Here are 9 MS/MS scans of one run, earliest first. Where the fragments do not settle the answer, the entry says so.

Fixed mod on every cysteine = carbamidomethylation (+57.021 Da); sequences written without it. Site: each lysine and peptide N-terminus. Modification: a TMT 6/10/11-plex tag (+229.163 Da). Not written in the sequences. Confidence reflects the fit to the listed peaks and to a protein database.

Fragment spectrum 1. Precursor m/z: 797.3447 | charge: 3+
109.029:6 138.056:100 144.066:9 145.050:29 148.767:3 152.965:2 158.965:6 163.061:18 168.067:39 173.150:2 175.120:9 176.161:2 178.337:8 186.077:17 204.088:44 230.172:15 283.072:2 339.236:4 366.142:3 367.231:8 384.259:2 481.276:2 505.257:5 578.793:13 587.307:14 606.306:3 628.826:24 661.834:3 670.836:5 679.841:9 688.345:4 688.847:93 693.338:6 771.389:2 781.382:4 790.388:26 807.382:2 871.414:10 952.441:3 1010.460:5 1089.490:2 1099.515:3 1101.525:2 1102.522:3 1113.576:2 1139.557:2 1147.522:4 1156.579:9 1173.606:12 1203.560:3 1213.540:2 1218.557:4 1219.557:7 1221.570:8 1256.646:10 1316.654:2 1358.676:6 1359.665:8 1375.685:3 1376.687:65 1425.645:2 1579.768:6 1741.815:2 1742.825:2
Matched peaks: y1 +R = 175.120, y4 +GCL = 505.257, y5 +T = 606.306, y6 +S = 693.338, y7 +N = 807.382, b1 +H = 367.231, b2 +N = 481.276, a1 = 339.236, HexNAc fragment oxonium = 138.056, HexNAc fragment oxonium = 144.066, HexNAc-2H2O oxonium = 168.067, HexNAc-H2O oxonium = 186.077, HexNAc oxonium = 204.088, HexHexNAc oxonium = 366.142, Y0++ = 587.307, Y1++ = 688.847, Y2++ = 790.388, Y3++ = 871.414, Y4++ = 952.441, Y0 = 1173.606, Y1 = 1376.687, Y2 = 1579.768, Y3 = 1741.815, tag ion = 230.172, Y3 M+1 = 1742.825
First choice: HN(HexNAc2Hex5)STGCLR
Est. probability: 90%
Also possible: none in contention
Error: -1.2 ppm
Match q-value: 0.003

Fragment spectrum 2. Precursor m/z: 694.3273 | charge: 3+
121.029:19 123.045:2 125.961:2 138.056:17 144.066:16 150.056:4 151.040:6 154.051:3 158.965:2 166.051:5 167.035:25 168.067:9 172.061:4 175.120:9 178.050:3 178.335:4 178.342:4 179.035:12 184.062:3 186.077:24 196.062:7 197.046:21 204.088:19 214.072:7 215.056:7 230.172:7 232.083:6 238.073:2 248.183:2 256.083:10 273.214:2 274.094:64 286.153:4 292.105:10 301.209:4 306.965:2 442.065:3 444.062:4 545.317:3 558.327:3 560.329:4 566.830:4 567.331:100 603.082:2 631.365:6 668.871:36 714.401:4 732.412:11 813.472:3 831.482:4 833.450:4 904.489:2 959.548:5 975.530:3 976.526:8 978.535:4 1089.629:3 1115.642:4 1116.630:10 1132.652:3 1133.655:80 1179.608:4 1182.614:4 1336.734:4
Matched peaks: y1 +R = 175.120, y8 = 833.450, b1 +A = 301.209, b4 +TSA = 560.329, b5 +A = 631.365, b6 +T = 732.412, b7 +V = 831.482, b8 +Q = 959.548, y2-NH3 = 286.153, b6-H2O = 714.401, b7-H2O = 813.472, a1 = 273.214, HexNAc fragment oxonium = 138.056, HexNAc fragment oxonium = 144.066, HexNAc-2H2O oxonium = 168.067, HexNAc-H2O oxonium = 186.077, HexNAc oxonium = 204.088, NeuAc-H2O oxonium = 274.094, NeuAc oxonium = 292.105, Y0++ = 567.331, Y1++ = 668.871, Y0 = 1133.655, Y1 = 1336.734, tag ion = 230.172
First choice: ATSAATVQR plus O-linked sugar of composition HexNAc1Hex1NeuAc2 (+947.323 Da), site not determined
Est. probability: 90%
Also possible: none in contention

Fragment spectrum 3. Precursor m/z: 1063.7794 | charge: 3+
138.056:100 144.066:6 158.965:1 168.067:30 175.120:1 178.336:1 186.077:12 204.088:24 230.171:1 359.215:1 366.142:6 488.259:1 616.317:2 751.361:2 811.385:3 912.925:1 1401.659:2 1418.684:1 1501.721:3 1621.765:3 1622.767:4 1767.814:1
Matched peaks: y1 +R = 175.120, b1 +E = 359.215, b2 +E = 488.259, b3 +Q = 616.317, HexNAc fragment oxonium = 138.056, HexNAc fragment oxonium = 144.066, HexNAc-2H2O oxonium = 168.067, HexNAc-H2O oxonium = 186.077, HexNAc oxonium = 204.088, HexHexNAc oxonium = 366.142, Y1++ = 811.385, Y2++ = 912.925, Y0 = 1418.684, Y1 = 1621.765, Y1+Fuc = 1767.814, tag ion = 230.171, Y1 M+1 = 1622.767
First choice: EEQYN(HexNAc4Hex5Fuc1)STYR isolated at M+2
Est. probability: 90%
Also possible: none in contention
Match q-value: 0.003

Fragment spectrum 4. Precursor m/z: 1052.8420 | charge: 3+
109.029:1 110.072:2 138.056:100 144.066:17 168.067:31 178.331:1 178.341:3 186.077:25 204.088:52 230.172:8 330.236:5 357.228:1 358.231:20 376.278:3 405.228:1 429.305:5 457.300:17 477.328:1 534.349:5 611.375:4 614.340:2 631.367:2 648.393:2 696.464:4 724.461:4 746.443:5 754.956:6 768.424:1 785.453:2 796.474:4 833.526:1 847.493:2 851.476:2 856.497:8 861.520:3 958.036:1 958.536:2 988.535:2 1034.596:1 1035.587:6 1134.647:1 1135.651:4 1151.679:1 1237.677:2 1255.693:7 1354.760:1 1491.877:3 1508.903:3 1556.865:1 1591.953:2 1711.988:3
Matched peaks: y1 +K = 376.278, y2 +T = 477.328, y3 +G = 534.349, y4 +N = 648.393, y5 +H = 785.453, y9 = 1151.679, b1 +Q = 358.231, b2 +V = 457.300, b4 +PG = 611.375, b5 +L = 724.461, b6 +H = 861.520, y4-NH3 = 631.367, y5-NH3 = 768.424, y8-H2O = 1034.596, y8-NH3 = 1035.587, y9-NH3 = 1134.647, b7-NH3 = 958.536, a1 = 330.236, a2 = 429.305, a5 = 696.464, a6 = 833.526, HexNAc fragment oxonium = 138.056, HexNAc fragment oxonium = 144.066, HexNAc-2H2O oxonium = 168.067, HexNAc-H2O oxonium = 186.077, HexNAc oxonium = 204.088, Y0++ = 754.956, Y1++ = 856.497, Y2++ = 958.036, Y0 = 1508.903, Y1 = 1711.988, internal PGLH = 405.228, immonium H = 110.072, tag ion = 230.172
First choice: QVPGLHNGTK plus an N-glycan near 1648 Da; its composition is open
Est. probability: 90%
Also possible: none in contention

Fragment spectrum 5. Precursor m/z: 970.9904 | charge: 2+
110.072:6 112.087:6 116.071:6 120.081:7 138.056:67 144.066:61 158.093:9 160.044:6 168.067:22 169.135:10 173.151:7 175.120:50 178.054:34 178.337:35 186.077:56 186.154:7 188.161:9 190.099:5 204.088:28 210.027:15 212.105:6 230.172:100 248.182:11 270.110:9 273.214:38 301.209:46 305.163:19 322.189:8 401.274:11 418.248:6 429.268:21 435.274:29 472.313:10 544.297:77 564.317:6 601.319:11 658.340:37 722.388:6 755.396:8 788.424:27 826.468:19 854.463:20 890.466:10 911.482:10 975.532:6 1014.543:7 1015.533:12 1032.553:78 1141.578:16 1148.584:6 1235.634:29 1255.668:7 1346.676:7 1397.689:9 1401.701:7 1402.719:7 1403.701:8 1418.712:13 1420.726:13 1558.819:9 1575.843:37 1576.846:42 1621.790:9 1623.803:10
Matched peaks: y1 +R = 175.120, y2 +F = 322.189, y3 +L = 435.274, y4 +E = 564.317, y6 +GT = 722.388, y9 +GPV = 975.532, y10 +G = 1032.553, b1 +A = 301.209, b2 +Q = 429.268, b3 +D = 544.297, b4 +G = 601.319, b5 +G = 658.340, b6 +P = 755.396, b7 +V = 854.463, b8 +G = 911.482, b10 +TE = 1141.578, y1-NH3 = 158.093, y2-NH3 = 305.163, y3-NH3 = 418.248, y10-H2O = 1014.543, y10-NH3 = 1015.533, a1 = 273.214, a2 = 401.274, a7 = 826.468, HexNAc fragment oxonium = 138.056, HexNAc fragment oxonium = 144.066, HexNAc-2H2O oxonium = 168.067, HexNAc-H2O oxonium = 186.077, HexNAc oxonium = 204.088, Y0++ = 788.424, Y0 = 1575.843, internal GGP = 212.105, immonium R-NH3 = 112.087, immonium F = 120.081, tag ion = 230.172, Y0 M+1 = 1576.846
First choice: AQDGGPVGT(O-HexNAc1Hex1)ELFR
Est. probability: 90%
Also possible: none in contention
Error: +4.4 ppm

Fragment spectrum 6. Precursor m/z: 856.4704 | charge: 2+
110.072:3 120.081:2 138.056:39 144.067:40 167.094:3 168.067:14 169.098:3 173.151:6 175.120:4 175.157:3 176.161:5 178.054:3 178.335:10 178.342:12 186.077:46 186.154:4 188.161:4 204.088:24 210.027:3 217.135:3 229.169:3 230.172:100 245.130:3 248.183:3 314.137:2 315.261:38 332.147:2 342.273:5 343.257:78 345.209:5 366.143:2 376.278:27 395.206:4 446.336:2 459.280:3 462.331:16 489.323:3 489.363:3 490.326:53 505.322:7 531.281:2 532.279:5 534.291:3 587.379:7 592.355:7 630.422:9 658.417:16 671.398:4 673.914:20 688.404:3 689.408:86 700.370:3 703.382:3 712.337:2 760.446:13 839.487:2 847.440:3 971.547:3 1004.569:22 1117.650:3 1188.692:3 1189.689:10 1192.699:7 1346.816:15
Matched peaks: y1 +K = 376.278, y2 +E = 505.322, y3 +S = 592.355, y4 +P = 689.408, y4++ = 345.209, y5 +A = 760.446, y7 +FP = 1004.569, b1 +L = 343.257, b2 +F = 490.326, b3 +P = 587.379, b4 +A = 658.417, b7 +PSE = 971.547, y4-H2O = 671.398, y6-H2O = 839.487, a1 = 315.261, a2 = 462.331, a4 = 630.422, HexNAc fragment oxonium = 138.056, HexNAc fragment oxonium = 144.067, HexNAc-2H2O oxonium = 168.067, HexNAc-H2O oxonium = 186.077, HexNAc oxonium = 204.088, HexHexNAc oxonium = 366.143, Y0++ = 673.914, Y0 = 1346.816, internal PA = 169.098, internal FP-CO = 217.135, internal FP = 245.130, internal PSE = 314.137, immonium F = 120.081, tag ion = 230.172
First choice: LFPAPS(O-HexNAc1Hex1)EK
Est. probability: 90%
Also possible: none in contention
Error: -4.1 ppm

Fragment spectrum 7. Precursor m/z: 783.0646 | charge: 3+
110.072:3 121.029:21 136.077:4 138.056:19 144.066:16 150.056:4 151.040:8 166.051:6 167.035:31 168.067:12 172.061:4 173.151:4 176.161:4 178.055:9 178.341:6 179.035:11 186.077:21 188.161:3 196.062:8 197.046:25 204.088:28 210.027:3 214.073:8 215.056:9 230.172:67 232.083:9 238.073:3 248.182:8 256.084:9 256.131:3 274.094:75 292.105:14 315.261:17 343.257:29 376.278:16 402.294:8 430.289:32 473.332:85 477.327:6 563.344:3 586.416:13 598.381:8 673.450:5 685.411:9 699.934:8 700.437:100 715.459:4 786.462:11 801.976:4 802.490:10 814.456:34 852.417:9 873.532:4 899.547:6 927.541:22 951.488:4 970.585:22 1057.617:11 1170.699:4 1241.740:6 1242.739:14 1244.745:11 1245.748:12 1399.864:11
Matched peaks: y1 +K = 376.278, y2 +P = 473.332, y3 +L = 586.416, y4 +E = 715.459, y5 +S = 802.490, y6 +A = 873.532, y7 +P = 970.585, y8 +S = 1057.617, b1 +L = 343.257, b2 +S = 430.289, b4 +PA = 598.381, b5 +S = 685.411, b6 +E = 814.456, b7 +L = 927.541, a1 = 315.261, a2 = 402.294, a6 = 786.462, a7 = 899.547, HexNAc fragment oxonium = 138.056, HexNAc fragment oxonium = 144.066, HexNAc-2H2O oxonium = 168.067, HexNAc-H2O oxonium = 186.077, HexNAc oxonium = 204.088, NeuAc-H2O oxonium = 274.094, NeuAc oxonium = 292.105, Y0++ = 700.437, Y1++ = 801.976, Y0 = 1399.864, internal SPA = 256.131, tag ion = 230.172
First choice: LSPASELPK plus O-linked sugar of composition HexNAc1Hex1NeuAc2 (+947.323 Da), site not determined
Est. probability: 90%
Also possible: none in contention

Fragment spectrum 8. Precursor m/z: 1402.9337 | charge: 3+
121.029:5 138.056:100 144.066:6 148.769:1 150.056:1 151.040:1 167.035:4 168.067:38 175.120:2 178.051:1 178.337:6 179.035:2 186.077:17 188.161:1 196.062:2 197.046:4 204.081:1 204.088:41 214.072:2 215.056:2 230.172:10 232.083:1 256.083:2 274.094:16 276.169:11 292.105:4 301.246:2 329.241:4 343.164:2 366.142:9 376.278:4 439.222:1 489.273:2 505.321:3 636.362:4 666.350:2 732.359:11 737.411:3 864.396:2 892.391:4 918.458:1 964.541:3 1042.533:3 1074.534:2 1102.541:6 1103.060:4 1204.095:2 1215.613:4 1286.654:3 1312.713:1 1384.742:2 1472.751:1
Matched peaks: -
First choice: not identified

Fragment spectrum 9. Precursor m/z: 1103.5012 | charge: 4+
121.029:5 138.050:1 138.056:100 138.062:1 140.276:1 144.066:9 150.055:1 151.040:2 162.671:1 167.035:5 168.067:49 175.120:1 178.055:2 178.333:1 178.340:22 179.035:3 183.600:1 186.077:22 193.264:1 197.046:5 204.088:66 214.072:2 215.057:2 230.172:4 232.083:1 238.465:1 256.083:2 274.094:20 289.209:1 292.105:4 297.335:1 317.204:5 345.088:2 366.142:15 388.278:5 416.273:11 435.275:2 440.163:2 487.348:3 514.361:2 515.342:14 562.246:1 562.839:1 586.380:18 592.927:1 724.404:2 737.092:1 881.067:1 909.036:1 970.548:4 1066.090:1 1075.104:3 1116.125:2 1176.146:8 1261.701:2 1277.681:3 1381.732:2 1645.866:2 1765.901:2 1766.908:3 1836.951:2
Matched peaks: y1 +R = 175.120, y3 +FL = 435.275, y6 +TST = 724.404, b1 +S = 317.204, b2 +V = 416.273, b3 +V = 515.342, b4 +A = 586.380, b8 = 970.548, a1 = 289.209, a2 = 388.278, a3 = 487.348, HexNAc fragment oxonium = 138.056, HexNAc fragment oxonium = 144.066, HexNAc-2H2O oxonium = 168.067, HexNAc-H2O oxonium = 186.077, HexNAc oxonium = 204.088, NeuAc-H2O oxonium = 274.094, NeuAc oxonium = 292.105, HexHexNAc oxonium = 366.142, Y1++ = 1176.146, Y2++ = 1277.681, tag ion = 230.172
First choice: SVVAPATDGGLNLTSTFLR plus an N-glycan near 2263 Da; its composition is open
Est. probability: 90%
Also possible: none in contention

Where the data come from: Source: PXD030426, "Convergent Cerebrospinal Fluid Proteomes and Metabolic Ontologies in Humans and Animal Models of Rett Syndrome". Species listed for the study: Homo sapiens and Rattus norvegicus. Tissue lysed in 8 M urea Tris buffer with protease and phosphatase inhibitors, trypsin digested overnight, TMT labelled and pooled; analysed on Orbitrap Fusion Lumos. Digestion enzyme: trypsin. Instrument and fragmentation method: Orbitrap Fusion Lumos, HCD.